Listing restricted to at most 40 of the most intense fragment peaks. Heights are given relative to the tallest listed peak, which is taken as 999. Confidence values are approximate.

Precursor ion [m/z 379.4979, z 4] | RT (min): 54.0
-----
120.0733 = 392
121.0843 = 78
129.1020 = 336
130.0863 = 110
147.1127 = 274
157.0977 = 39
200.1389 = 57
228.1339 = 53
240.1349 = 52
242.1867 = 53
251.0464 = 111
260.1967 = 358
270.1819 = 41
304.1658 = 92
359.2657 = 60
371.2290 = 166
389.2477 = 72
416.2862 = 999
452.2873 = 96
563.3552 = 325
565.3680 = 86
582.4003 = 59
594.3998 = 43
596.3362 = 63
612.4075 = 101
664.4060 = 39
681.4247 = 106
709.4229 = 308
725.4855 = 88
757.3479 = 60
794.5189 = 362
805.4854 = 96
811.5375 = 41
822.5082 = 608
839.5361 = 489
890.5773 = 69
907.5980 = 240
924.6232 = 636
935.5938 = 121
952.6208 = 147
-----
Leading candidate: KEIKILNIFGVIK
Reliability: very high
Mods: none; Elemental formula: C73H127N17O17; Precursor mass error: +1.9 ppm; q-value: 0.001; Protein: Transferrin receptor protein 1 (TFRC, P02786); Species: Homo sapiens; Order taken from the database: K1-I3, K4-I5
Assignments: 129.1020 is y1-H2O; 130.0863 is y1-NH3; 147.1127 is y1; 157.0977 is internal GV; 200.1389 is internal LN-CO; 228.1339 is internal LN; 240.1349 is b2-H2O; 242.1867 is y2-H2O; 260.1967 is y2; 270.1819 is internal GVI; 304.1658 is internal FGV; 359.2657 is y3; 371.2290 is b3; 416.2862 is y4; 452.2873 is y8^2; 563.3552 is y5; 594.3998 is b5-H2O; 612.4075 is b5; 725.4855 is b6; 811.5375 is a7; 822.5082 is b7-NH3; 839.5361 is b7; 924.6232 is a8; 935.5938 is b8-NH3; 952.6208 is b8

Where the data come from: Sample: Homo sapiens. Sample details: strain: C1R.B*07:02; material: B-lymphoblastoid cells; genotype: transfected with HLA-B*07:02; treatment: uninfected; extract: HLA class I peptides immunopurified with W6/32 antibody; fraction: pool 3. Digestion enzyme: none used. The instrument in this experiment was Q Exactive.